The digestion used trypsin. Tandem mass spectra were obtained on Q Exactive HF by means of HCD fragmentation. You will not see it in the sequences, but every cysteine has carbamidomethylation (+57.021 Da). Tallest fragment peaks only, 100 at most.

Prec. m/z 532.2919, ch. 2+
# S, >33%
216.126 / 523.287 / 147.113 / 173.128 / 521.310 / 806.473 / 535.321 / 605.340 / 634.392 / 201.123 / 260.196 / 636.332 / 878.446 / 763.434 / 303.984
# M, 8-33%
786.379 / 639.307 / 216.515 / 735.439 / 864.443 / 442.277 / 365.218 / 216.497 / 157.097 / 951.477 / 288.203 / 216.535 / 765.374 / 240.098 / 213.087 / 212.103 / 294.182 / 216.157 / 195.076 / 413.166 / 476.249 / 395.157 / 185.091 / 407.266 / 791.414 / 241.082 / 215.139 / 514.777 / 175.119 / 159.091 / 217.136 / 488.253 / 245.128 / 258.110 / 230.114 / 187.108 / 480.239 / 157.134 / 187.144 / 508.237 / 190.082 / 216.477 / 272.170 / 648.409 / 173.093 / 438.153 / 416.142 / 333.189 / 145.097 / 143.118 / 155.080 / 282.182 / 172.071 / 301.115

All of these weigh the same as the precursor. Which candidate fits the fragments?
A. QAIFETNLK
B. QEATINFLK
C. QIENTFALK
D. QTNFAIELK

(B)

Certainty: 99%
Identified fragments: {"147.113": "y1", "230.114": "a2", "240.098": "b2-H2O", "241.082": "b2-NH3", "258.110": "b2", "260.196": "y2", "407.266": "y3", "413.166": "b4-NH3", "476.249": "int TINF", "521.310": "y4", "523.287": "precursor-H2O++", "634.392": "y5", "639.307": "b6-H2O", "735.439": "y6", "786.379": "b7-H2O", "806.473": "y7"}
Another precursor seems to contribute: LSVEGFAVDK/2 at m/z 532.78, with b2 201.123, y6 636.332, y7 765.374, y8 864.443, y9 951.477